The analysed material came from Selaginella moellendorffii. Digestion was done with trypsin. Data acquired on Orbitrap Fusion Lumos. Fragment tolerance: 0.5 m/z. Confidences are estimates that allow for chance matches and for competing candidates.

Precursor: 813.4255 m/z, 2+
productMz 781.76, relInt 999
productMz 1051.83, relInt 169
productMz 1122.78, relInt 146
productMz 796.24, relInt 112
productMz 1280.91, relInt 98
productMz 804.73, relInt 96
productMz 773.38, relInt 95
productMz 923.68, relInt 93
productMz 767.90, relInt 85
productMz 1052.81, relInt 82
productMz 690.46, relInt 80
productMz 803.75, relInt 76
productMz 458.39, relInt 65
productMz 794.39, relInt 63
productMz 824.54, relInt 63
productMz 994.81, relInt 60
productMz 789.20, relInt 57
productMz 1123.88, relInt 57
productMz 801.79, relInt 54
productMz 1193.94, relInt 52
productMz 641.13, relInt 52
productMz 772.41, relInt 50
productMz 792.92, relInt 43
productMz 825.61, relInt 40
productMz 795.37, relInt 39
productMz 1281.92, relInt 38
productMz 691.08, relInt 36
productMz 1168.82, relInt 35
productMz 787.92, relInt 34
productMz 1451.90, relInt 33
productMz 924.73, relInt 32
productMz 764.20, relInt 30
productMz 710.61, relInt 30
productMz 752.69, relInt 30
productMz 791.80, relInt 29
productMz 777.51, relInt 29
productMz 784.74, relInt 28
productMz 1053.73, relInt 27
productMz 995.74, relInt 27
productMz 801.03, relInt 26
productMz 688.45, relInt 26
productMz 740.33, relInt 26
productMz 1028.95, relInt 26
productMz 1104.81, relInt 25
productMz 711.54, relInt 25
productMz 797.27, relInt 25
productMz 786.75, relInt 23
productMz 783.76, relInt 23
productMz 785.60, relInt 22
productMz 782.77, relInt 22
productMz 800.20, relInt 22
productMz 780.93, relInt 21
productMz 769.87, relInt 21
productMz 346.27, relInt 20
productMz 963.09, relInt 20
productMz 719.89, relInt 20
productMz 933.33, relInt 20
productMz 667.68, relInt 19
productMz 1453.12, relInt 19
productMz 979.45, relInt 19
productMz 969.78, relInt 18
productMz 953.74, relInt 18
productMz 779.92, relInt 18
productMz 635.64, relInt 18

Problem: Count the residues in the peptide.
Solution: 16 residues in total.

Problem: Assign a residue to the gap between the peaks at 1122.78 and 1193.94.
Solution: Here the gap is 71.16, a match for alanine (A) with its residue mass of 71.04.

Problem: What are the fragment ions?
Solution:
ion	m/z
y4	458.39
y6	710.61
y7	824.54
y8	923.68
y9	994.81
y10	1051.83
y11	1122.78
y12	1193.94
y13	1280.91
y13 2+	641.13
y14 2+	690.46
y15 2+	740.33
b3	346.27
b12	1168.82
b15	1451.90
y11-H2O	1104.81
precursor-H2O 2+	804.73
y7 M+1	825.61
y8 M+1	924.73
y9 M+1	995.74
y10 M+1	1052.81
y11 M+1	1123.88
y13 M+1	1281.92

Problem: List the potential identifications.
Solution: M(ox)VVSAAGAVNHDALVR (prob. 99%)

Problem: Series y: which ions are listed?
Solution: y4, y6, y7, y8, y9, y10, y11, y12, y13, y14 and y15.